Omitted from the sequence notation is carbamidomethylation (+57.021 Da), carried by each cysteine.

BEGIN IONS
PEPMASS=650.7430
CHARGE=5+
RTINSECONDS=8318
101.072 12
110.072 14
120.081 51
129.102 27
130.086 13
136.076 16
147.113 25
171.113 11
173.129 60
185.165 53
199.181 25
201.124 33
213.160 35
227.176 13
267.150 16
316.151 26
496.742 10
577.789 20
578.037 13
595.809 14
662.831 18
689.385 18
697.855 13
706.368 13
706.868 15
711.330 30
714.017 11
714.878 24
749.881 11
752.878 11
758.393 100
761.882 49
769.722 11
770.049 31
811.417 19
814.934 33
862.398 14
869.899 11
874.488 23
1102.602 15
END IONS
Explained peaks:
101.072 → Q immonium
110.072 → H immonium
120.081 → F immonium
129.102 → y1-H2O
130.086 → y1-NH3
147.113 → y1
171.113 → a2
173.129 → int(IS-CO)
185.165 → int(VI-CO)
201.124 → int(IS)
213.160 → int(VI)
496.742 → b9^2+
595.809 → b11^2+
697.855 → b13^2+
706.368 → y12-NH3^2+
706.868 → y12-NH3^2+ isotope
714.878 → y12^2+
749.881 → y13-NH3^2+
752.878 → b14-H2O^2+
758.393 → y13^2+
761.882 → b14^2+
811.417 → b15^2+
814.934 → y14^2+
Interpretation: PTPHLDGHHVVFGQVISGQEVVREIENQK
Match confidence: strong
PTMs: none
Chemical formula: C143H225N43O44
Share of listed intensity explained: 68%
Bonds covered: 8 of 28
Source protein: Peptidyl-prolyl cis-trans isomerase G (PPIG, Q13427)
Position in protein: 130-158
Species: Homo sapiens
Precursor neutral mass: 3248.679 Da
Order not fixed by the main ion series: P1-H9, F12-G13, G18-Q28

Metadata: Taxon: Homo sapiens. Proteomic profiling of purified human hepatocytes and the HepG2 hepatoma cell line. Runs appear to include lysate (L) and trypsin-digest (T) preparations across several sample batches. Digest: trypsin. These are HCD spectra.